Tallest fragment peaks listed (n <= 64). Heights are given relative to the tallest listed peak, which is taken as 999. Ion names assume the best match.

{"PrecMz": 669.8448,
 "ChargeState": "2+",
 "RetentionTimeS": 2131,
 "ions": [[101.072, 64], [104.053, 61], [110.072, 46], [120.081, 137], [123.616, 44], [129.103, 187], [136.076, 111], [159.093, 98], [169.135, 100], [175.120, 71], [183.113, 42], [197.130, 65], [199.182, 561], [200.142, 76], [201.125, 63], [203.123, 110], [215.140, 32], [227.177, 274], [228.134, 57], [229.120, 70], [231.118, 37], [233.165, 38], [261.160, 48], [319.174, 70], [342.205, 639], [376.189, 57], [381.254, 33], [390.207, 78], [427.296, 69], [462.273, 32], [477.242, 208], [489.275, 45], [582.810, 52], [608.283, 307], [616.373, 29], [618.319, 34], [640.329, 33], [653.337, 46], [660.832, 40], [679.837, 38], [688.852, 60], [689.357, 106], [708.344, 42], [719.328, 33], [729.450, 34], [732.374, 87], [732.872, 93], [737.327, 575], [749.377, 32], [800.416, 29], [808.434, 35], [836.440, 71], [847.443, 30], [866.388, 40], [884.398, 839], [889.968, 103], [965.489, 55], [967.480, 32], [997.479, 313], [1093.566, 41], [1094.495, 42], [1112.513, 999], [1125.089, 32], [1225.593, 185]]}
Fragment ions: 175.120 y1 +R, 319.174 y3 +GS, 390.207 y4 +A, 477.242 y5 +S, 608.283 y6 +M, 737.327 y7 +E, 884.398 y8 +F, 997.479 y9 +L, 1112.513 y10 +D, 1225.593 y11 +L, 227.177 b2 +IL, 342.205 b3 +D, 866.388 y8-H2O, 1094.495 y10-H2O, 199.182 a2, 660.832 p-H2O++, 201.125 internal-LD-CO, 229.120 internal-LD, 233.165 internal-LF-CO, 261.160 internal-LF, 376.189 internal-DLF, 489.275 internal-LDLF, 104.053 imm. M, 120.081 imm. F
Call: ILDLFEMSAGSR
Confidence: 0.99
PTMs: none; Calculated monoisotopic mass: 1337.6649 Da; Intensity explained: 71%

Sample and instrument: In terms of species, the sample is from Acididesulfobacillus acetoxydans. Enzyme used for proteolysis: trypsin. For these measurements the instrument was Orbitrap Exploris 480 and fragmentation was done by HCD.